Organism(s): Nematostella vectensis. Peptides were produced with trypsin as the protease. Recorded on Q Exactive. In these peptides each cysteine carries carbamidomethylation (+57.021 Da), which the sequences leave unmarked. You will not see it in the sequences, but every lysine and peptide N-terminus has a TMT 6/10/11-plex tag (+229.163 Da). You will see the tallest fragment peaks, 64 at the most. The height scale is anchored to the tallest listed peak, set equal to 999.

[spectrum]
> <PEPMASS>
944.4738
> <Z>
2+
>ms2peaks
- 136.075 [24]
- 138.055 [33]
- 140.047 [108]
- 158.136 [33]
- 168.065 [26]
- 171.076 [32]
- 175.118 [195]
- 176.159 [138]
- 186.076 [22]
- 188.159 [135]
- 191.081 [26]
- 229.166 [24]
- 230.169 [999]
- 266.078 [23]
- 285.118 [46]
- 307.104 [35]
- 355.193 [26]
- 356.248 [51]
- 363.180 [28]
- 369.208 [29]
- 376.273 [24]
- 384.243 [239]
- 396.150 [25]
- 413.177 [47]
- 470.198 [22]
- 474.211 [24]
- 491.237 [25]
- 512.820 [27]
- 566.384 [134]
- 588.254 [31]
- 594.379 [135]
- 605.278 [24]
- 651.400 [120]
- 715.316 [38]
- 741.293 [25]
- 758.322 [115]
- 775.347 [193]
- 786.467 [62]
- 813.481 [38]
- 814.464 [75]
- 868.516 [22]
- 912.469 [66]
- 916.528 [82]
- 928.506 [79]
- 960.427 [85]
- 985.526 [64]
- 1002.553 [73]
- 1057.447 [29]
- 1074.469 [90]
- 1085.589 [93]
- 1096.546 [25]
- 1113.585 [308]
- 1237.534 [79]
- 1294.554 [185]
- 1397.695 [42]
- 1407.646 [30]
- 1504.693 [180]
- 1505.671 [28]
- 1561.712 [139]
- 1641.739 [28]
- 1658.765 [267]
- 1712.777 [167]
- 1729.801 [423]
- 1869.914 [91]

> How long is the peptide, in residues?
Peptide length = 16 residues.

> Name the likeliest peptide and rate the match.
PGPLGYNGQP[Oxidation]GNQGMR (99%)

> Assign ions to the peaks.
136.08 is immonium Y, 171.08 is int. P[Oxidation]G, 175.12 is y(1), 230.17 is whole tag, 285.12 is int. P[Oxidation]GN, 356.25 is a(2), 363.18 is y(3), 384.24 is b(2), 413.18 is int. NGQP[Oxidation], 470.20 is int. P[Oxidation]GNQG, 474.21 is y(4)-NH3, 491.24 is y(4), 566.38 is a(4), 588.25 is y(5)-NH3, 594.38 is b(4), 605.28 is y(5), 651.40 is b(5), 758.32 is y(7)-NH3, 775.35 is y(7), 786.47 is a(6), 814.46 is b(6), 928.51 is b(7), 960.43 is y(9), 985.53 is b(8), 1057.45 is y(10)-NH3, 1074.47 is y(10), 1085.59 is a(9), 1113.59 is b(9), 1237.53 is y(11), 1294.55 is y(12), 1397.70 is b(12), 1407.65 is y(13), 1504.69 is y(14), 1561.71 is y(15)

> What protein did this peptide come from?
Uncharacterized protein (NEMVEDRAFT_v1g204742, A7S046), residues 96 to 111.

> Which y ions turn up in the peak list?
y1, y3, y4, y5, y7, y9, y10, y11, y12, y13, y14 and y15.

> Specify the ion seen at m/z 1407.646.
The ion at m/z 1407.646 is y(13), corresponding to the last 13 residues (LGYNGQPGNQGMR), charge 1+.

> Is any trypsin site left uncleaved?
The peptide contains none.